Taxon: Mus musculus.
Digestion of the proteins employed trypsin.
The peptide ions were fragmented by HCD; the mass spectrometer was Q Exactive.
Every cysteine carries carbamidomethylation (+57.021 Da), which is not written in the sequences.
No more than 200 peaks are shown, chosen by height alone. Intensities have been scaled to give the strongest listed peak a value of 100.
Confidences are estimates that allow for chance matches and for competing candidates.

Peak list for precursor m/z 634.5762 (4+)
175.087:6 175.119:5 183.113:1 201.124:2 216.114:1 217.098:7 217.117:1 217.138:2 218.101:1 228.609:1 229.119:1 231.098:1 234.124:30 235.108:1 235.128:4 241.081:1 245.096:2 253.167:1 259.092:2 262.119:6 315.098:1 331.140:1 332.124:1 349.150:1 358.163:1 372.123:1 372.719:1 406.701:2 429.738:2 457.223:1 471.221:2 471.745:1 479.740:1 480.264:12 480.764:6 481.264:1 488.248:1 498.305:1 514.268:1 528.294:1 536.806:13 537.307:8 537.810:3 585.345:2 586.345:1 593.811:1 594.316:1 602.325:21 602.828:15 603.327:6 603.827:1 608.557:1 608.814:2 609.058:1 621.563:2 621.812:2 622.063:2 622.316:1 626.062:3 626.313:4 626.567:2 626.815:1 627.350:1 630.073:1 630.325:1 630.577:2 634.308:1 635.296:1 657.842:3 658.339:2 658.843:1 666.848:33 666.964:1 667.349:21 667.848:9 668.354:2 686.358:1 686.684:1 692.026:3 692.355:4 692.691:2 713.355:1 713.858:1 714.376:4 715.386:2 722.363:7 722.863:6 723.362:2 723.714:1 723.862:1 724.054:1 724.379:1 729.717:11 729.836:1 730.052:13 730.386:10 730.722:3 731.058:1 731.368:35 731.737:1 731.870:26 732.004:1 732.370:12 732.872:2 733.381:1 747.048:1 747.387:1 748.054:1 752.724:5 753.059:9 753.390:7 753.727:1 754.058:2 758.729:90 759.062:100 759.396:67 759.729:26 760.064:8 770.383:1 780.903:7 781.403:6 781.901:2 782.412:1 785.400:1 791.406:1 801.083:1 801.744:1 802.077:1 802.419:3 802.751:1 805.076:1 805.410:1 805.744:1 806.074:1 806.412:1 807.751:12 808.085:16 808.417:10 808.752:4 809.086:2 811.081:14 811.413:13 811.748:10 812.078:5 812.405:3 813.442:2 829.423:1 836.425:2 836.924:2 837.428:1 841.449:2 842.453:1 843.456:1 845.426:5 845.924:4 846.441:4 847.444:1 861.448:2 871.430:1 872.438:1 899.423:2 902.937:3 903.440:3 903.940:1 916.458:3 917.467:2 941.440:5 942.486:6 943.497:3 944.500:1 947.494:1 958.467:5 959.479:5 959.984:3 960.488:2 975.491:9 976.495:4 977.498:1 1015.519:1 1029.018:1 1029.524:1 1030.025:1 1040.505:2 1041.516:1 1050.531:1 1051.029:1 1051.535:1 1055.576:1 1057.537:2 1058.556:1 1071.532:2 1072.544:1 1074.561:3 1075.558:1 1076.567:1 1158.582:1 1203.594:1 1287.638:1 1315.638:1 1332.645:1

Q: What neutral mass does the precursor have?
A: Multiplying (m/z − 1.00728) by 4 gives a neutral mass of 2534.276 Da.

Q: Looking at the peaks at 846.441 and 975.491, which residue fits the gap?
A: The peaks are 129.050 apart, matching glutamate (E) with residue mass 129.043.

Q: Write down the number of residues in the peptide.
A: Its length is 20 residues.

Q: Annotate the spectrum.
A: {"175.119": "y1", "372.719": "y5²⁺", "429.738": "y6²⁺", "480.264": "y7²⁺", "536.806": "y8²⁺", "602.325": "y9²⁺", "666.848": "y10²⁺", "731.368": "y11²⁺", "780.903": "y12²⁺", "845.426": "y13²⁺", "902.937": "y14²⁺", "959.479": "y15²⁺", "692.026": "y16³⁺", "729.717": "y17³⁺", "758.729": "y18³⁺", "807.751": "y19³⁺", "262.119": "b2", "349.150": "b3", "846.441": "b7", "975.491": "b8", "488.248": "b8²⁺", "1074.561": "b9", "1203.594": "b10", "1332.645": "b11", "841.449": "y6-NH3", "942.486": "y7-NH3", "471.745": "y7-NH3²⁺", "1055.576": "y8-NH3", "528.294": "y8-NH3²⁺", "593.811": "y9-NH3²⁺", "657.842": "y10-H2O²⁺", "722.363": "y11-H2O²⁺", "836.425": "y13-H2O²⁺", "1029.018": "y16-NH3²⁺", "245.096": "b2-NH3", "331.140": "b3-H2O", "332.124": "b3-NH3", "829.423": "b7-NH3", "958.467": "b8-NH3", "479.740": "b8-NH3²⁺", "1057.537": "b9-NH3", "234.124": "a2", "947.494": "a8", "630.073": "parent-H2O⁴⁺", "630.325": "parent-NH3⁴⁺", "183.113": "internal SL-H2O", "201.124": "internal SL", "217.098": "internal FS-H2O", "229.119": "internal ID", "231.098": "internal EE-CO", "235.108": "internal FS", "241.081": "internal EE-H2O", "259.092": "internal EE", "358.163": "internal IDE", "498.305": "internal LRID", "218.101": "internal FS-H2O M+1", "235.128": "a2 M+1", "480.764": "y7²⁺ M+1", "481.264": "y7²⁺ M+2", "537.307": "y8²⁺ M+1", "537.810": "y8²⁺ M+2", "594.316": "y9-NH3²⁺ M+1", "602.828": "y9²⁺ M+1", "603.327": "y9²⁺ M+2", "603.827": "y9²⁺ M+3", "630.577": "parent-NH3⁴⁺ M+1", "658.339": "y10-H2O²⁺ M+1", "658.843": "y10-H2O²⁺ M+2", "667.349": "y10²⁺ M+1", "667.848": "y10²⁺ M+2", "668.354": "y10²⁺ M+3", "692.355": "y16³⁺ M+1", "692.691": "y16³⁺ M+2", "722.863": "y11-H2O²⁺ M+1", "723.362": "y11-H2O²⁺ M+2", "723.862": "y11-H2O²⁺ M+3", "730.052": "y17³⁺ M+1", "730.386": "y17³⁺ M+2", "730.722": "y17³⁺ M+3", "731.870": "y11²⁺ M+1", "732.370": "y11²⁺ M+2", "732.872": "y11²⁺ M+3", "759.062": "y18³⁺ M+1", "759.396": "y18³⁺ M+2", "759.729": "y18³⁺ M+3", "781.403": "y12²⁺ M+1", "781.901": "y12²⁺ M+2", "808.085": "y19³⁺ M+1", "808.417": "y19³⁺ M+2", "808.752": "y19³⁺ M+3", "836.924": "y13-H2O²⁺ M+1", "837.428": "y13-H2O²⁺ M+2", "842.453": "y6-NH3 M+1", "843.456": "y6-NH3 M+2", "845.924": "y13²⁺ M+1", "847.444": "b7 M+1", "903.440": "y14²⁺ M+1", "903.940": "y14²⁺ M+2", "943.497": "y7-NH3 M+1", "944.500": "y7-NH3 M+2", "959.984": "y15²⁺ M+1", "960.488": "y15²⁺ M+2", "976.495": "b8 M+1", "977.498": "b8 M+2", "1029.524": "y16-NH3²⁺ M+1", "1030.025": "y16-NH3²⁺ M+2", "1075.558": "b9 M+1", "1076.567": "b9 M+2"}

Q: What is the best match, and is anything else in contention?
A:
1) NFSLRIDEVEEMLTNNRIWR (confident)

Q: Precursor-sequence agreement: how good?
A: m/z calculated: 634.5748. Resulting error: +2.2 ppm.

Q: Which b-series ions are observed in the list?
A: b2, b3, b7, b8, b9, b10 and b11.

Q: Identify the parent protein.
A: NADH dehydrogenase [ubiquinone] iron-sulfur protein 2, mitochondrial (Ndufs2, Q91WD5), residues 250 to 269.

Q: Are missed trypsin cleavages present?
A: Missed after R5 and R17; count 2.